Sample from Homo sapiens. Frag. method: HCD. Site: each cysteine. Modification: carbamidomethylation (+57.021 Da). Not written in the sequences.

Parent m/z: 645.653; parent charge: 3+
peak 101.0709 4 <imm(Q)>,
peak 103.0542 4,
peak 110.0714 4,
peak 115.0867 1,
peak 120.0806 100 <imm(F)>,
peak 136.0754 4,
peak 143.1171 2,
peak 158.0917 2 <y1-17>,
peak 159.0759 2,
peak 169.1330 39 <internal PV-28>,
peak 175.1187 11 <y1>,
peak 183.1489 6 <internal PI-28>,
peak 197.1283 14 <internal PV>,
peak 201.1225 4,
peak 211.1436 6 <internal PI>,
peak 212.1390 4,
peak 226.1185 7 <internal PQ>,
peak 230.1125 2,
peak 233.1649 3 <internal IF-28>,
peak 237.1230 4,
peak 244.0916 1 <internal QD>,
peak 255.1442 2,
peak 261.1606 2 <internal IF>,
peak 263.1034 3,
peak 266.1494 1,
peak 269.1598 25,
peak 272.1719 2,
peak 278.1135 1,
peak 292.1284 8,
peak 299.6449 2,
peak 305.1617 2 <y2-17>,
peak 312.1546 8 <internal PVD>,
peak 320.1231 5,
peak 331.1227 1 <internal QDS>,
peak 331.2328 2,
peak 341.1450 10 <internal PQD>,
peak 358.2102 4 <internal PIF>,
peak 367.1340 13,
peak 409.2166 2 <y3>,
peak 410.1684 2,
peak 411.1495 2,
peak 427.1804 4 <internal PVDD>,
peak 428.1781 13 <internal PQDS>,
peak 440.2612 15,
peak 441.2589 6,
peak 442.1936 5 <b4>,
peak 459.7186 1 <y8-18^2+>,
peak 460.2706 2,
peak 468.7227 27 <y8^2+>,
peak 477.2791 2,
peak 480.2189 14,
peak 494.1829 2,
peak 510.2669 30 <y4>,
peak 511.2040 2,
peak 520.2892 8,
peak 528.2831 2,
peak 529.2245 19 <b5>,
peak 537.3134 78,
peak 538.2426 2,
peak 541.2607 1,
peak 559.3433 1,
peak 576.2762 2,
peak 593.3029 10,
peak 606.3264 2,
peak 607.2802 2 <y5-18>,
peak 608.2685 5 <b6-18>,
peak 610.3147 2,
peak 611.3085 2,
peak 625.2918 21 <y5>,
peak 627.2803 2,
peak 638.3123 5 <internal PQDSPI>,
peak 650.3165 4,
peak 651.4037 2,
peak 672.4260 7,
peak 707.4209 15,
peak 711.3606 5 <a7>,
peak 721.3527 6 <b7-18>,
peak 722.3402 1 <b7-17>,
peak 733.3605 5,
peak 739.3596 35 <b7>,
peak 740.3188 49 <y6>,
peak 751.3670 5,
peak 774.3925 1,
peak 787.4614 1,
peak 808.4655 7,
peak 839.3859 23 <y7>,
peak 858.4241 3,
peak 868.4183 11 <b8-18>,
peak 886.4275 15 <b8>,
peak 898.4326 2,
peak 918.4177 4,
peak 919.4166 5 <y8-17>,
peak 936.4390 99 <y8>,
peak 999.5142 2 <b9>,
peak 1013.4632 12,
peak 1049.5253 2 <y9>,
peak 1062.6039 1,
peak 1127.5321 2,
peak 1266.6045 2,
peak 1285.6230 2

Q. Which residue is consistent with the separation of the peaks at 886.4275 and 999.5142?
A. A gap of 113.0867 fits leucine or isoleucine (L/I), residue mass 113.0841.

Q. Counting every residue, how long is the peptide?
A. A total of 17 residues.

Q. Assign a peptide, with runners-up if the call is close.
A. TPQDSPIFLPVDDTSFR
Match confidence: 0.99